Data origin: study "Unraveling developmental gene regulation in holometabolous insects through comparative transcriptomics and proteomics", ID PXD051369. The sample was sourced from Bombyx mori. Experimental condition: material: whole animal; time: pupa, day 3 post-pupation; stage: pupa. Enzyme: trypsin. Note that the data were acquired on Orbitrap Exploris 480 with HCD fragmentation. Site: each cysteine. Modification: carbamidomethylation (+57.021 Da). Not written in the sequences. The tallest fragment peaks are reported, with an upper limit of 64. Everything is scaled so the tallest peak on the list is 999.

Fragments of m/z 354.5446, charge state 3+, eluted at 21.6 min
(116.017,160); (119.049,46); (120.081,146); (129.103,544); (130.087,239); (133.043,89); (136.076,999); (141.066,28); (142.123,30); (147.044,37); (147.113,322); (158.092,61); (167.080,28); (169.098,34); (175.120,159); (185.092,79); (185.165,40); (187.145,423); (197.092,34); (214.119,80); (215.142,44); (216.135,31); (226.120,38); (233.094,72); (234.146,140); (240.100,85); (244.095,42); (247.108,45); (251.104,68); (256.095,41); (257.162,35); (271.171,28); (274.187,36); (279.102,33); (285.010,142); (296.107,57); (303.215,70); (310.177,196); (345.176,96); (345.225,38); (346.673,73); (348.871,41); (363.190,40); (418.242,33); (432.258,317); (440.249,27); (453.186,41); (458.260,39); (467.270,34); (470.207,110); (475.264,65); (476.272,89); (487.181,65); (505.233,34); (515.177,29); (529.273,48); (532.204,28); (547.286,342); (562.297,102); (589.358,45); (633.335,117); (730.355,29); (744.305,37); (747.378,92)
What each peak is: y1-H2O (129.10), y1 (147.11), y1-NH3 (130.09), y2 (234.15), b3 (345.18), y4 (476.27), y5 (589.36), p-NH3^3+ (348.87), y3 (363.19), b8^2+ (458.26), y8^2+ (467.27), y2-H2O (216.14)
Candidates:
  KTDKLLESK (very high)
Modifications: none
Elemental formula: C46H84N12O16
Precursor error: -0.8 ppm
Share of listed intensity explained: 24%
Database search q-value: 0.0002
Order not fixed by the main ion series: T2-D3